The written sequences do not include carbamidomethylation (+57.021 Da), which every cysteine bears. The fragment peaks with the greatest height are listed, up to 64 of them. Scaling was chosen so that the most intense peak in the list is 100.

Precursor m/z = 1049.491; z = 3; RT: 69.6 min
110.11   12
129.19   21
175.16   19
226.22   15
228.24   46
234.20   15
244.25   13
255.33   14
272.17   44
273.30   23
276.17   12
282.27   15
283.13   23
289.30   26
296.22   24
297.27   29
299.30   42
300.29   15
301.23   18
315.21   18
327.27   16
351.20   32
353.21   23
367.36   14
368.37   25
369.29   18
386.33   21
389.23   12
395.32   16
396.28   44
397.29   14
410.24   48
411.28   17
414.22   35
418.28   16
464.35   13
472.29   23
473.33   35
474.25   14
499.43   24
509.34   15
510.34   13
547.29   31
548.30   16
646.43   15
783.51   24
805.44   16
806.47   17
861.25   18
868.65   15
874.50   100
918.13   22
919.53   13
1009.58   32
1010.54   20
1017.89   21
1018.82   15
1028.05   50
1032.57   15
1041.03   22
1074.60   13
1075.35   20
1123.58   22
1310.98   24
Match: IGGVSLPPYDSLNLGAHCGDNPEHVEENR (0.99)
Theoretical neutral mass: 3145.4523 Da
Share of listed intensity explained: 43%
Bonds covered: 14 of 28
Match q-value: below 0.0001
Precursor neutral mass: 3145.451 Da
Residues whose order the peaks leave open: I1-G3, P7-D10, S11-L14, G15-D20, P22-E23
Ion assignments:
| m/z | ion |
|---|---|
| 110.11 | imm H |
| 175.16 | y1 |
| 228.24 | b3 |
| 289.30 | y2 |
| 299.30 | a4 |
| 327.27 | b4 |
| 386.33 | a5 |
| 396.28 | b5-H2O |
| 397.29 | b5-H2O 13C |
| 414.22 | b5 |
| 418.28 | y3 |
| 499.43 | a6 |
| 509.34 | b6-H2O |
| 547.29 | y4 |
| 646.43 | y5 |
| 783.51 | y6 |
| 861.25 | y15 2+ |
| 874.50 | y23 3+ |
| 1009.58 | y8 |
| 1010.54 | y8 13C |
| 1074.60 | y19 2+ |
| 1123.58 | y9 |
| 1310.98 | y23 2+ |

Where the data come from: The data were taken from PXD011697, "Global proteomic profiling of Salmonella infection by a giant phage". Source species: Salmonella phage SPN3US. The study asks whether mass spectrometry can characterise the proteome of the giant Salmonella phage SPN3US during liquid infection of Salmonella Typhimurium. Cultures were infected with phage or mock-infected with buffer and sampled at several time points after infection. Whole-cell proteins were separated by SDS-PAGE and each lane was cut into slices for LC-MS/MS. enzyme=trypsin. The instrument used was Orbitrap Fusion Lumos. Low-resolution MS/MS; allow 0.5 m/z on fragment masses.